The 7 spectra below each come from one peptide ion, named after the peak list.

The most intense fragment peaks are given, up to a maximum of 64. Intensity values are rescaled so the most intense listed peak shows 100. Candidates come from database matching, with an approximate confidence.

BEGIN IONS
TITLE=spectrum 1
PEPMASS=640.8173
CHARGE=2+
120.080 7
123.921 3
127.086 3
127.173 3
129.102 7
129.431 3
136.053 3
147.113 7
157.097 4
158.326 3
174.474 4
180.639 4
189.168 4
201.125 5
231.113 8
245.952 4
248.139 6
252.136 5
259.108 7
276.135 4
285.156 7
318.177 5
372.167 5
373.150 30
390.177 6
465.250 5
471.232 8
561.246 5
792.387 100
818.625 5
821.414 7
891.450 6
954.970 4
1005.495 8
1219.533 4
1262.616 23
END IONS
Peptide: QFNVPTEFGNK (very strong)
Peak identities: 120.080: Imm-F, 129.102: y1-H2O+, 147.113: y1+, 248.139: a2+, 259.108: b2-NH3+, 276.135: b2+, 318.177: y3+, 372.167: b3-H2O+, 373.150: b3-NH3+, 390.177: b3+, 465.250: y4+, 471.232: b4-H2O+, 792.387: y7+, 891.450: y8+, 1005.495: y9+

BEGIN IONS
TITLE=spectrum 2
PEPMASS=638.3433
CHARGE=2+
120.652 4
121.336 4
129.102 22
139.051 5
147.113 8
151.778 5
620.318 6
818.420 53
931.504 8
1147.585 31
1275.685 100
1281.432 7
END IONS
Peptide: KSELPADSTTVK (strong)
Peak identities: 129.102: y1-H2O+, 147.113: y1+, 818.420: y8+, 931.504: y9+, 1147.585: y11+, 1275.685: parent+

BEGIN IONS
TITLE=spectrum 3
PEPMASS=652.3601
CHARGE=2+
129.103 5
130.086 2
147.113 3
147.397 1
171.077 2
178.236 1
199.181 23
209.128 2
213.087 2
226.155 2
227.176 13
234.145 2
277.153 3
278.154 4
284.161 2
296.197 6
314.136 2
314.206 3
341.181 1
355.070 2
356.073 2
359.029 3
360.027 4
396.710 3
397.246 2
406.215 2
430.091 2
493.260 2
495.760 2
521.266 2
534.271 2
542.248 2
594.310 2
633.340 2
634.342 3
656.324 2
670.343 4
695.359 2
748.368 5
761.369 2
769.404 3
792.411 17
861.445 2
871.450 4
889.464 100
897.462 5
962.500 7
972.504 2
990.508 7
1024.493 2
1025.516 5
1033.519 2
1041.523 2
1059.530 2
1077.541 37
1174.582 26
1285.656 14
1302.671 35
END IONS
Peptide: LLSTPPTTSTASK (very strong)
Peak identities: 129.103: y1-H2O+, 130.086: y1-NH3+, 147.113: y1+, 199.181: a2+, 227.176: b2+, 234.145: y2+, 296.197: b3-H2O+, 314.206: b3+, 396.710: y8++, 397.246: b4-H2O+, 493.260: y5+, 495.760: y10++, 594.310: y6+, 695.359: y7+, 792.411: y8+, 871.450: y9-H2O+, 889.464: y9+, 972.504: y10-H2O+, 990.508: y10+, 1059.530: y11-H2O+, 1077.541: y11+

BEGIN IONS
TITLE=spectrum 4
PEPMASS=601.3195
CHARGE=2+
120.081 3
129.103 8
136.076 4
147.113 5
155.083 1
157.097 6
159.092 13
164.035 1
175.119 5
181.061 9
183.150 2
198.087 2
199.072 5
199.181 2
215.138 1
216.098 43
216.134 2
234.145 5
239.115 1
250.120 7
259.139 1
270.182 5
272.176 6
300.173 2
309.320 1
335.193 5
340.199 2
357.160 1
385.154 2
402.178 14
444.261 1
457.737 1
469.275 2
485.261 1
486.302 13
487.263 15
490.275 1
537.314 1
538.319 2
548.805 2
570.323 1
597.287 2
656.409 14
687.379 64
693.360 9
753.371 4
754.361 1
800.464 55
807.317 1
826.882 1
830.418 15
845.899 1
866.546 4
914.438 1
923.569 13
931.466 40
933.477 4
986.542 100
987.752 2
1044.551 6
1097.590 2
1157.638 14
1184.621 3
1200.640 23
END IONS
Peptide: SQWLSNPLTR (very strong)
Peak identities: 159.092: Imm-W, 175.119: y1+, 198.087: b2-H2O+, 199.072: b2-NH3+, 215.138: internal-LT, 216.098: b2+, 259.139: y2-NH3+, 272.176: internal-WL-CO, 300.173: internal-WL, 385.154: b3-NH3+, 402.178: b3+, 469.275: y4-NH3+, 485.261: y8-NH3++, 486.302: y4+, 548.805: y9-H2O++, 687.379: y6+, 800.464: y7+, 986.542: y8+

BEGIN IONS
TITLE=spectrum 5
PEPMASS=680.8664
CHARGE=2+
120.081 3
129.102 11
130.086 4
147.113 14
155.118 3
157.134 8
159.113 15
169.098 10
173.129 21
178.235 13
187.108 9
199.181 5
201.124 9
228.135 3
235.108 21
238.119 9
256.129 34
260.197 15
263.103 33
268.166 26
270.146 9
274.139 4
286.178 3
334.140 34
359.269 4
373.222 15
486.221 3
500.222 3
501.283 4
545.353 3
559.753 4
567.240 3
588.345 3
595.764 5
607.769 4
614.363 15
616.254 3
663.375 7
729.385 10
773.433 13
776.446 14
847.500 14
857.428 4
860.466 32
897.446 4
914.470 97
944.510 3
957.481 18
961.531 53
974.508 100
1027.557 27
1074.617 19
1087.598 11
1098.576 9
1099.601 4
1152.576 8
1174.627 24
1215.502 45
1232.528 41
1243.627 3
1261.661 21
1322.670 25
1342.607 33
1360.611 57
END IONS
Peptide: VSSINSNNWVLK (very strong)
Peak identities: 129.102: y1-H2O+, 130.086: y1-NH3+, 147.113: y1+, 159.113: a2+, 169.098: b2-H2O+, 187.108: b2+, 256.129: b3-H2O+, 260.197: y2+, 274.139: b3+, 359.269: y3+, 545.353: y4+, 773.433: y6+, 860.466: y7+, 957.481: y8-NH3+, 974.508: y8+, 1087.598: y9+, 1174.627: y10+, 1261.661: y11+

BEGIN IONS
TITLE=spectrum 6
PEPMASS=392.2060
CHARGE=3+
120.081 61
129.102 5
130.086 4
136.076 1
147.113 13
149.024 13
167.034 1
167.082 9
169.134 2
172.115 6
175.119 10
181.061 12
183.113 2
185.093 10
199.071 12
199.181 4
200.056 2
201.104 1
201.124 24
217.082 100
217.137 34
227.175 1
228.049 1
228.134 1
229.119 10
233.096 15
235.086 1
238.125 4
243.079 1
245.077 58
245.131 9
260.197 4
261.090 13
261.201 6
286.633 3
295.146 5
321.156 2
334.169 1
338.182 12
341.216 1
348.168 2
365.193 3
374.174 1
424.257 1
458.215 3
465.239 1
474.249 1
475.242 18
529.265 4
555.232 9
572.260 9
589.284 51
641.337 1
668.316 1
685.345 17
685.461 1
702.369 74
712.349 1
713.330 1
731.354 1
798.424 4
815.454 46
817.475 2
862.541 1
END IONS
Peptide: VEMLLNHYR (very strong)
Peak identities: 136.076: Imm-Y, 175.119: y1+, 199.181: internal-LL-CO, 201.124: a2+, 217.137: internal-ML-CO, 227.175: internal-LL, 228.134: internal-LN, 229.119: b2+, 233.096: internal-EM-CO, 238.125: y3++, 243.079: internal-EM-H2O, 245.131: internal-ML, 261.090: internal-EM, 286.633: y4-NH3++, 295.146: y4++, 321.156: y2-NH3+, 338.182: y2+, 341.216: internal-LLN, 365.193: internal-LNH, 374.174: internal-EML, 458.215: y3-NH3+, 465.239: y7-NH3++, 475.242: y3+, 529.265: y8-H2O++, 572.260: y4-NH3+, 589.284: y4+, 685.345: y5-NH3+, 702.369: y5+, 798.424: y6-NH3+, 815.454: y6+

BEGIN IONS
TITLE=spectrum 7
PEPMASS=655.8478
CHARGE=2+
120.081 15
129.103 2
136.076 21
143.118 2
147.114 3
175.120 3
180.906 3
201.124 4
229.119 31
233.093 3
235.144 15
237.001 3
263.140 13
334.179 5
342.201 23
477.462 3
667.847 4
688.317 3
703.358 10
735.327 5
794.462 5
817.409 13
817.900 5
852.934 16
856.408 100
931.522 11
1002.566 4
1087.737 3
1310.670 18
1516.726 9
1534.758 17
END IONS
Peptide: VELIPAAAGPC(+57.02)GR (strong)
Peak identities: 175.120: y1+, 201.124: a2+, 229.119: b2+, 342.201: b3+, 688.317: y7+, 856.408: y9+

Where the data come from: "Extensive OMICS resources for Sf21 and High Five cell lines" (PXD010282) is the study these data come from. Organisms in this study: Spodoptera frugiperda and Trichoplusia ni. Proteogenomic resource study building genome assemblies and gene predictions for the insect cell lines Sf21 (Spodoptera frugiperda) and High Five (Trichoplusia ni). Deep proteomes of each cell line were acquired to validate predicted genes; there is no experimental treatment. Digestion protease: trypsin. The peak lists were processed by MaxQuant, which moves fragments of known charge to their 1+ m/z.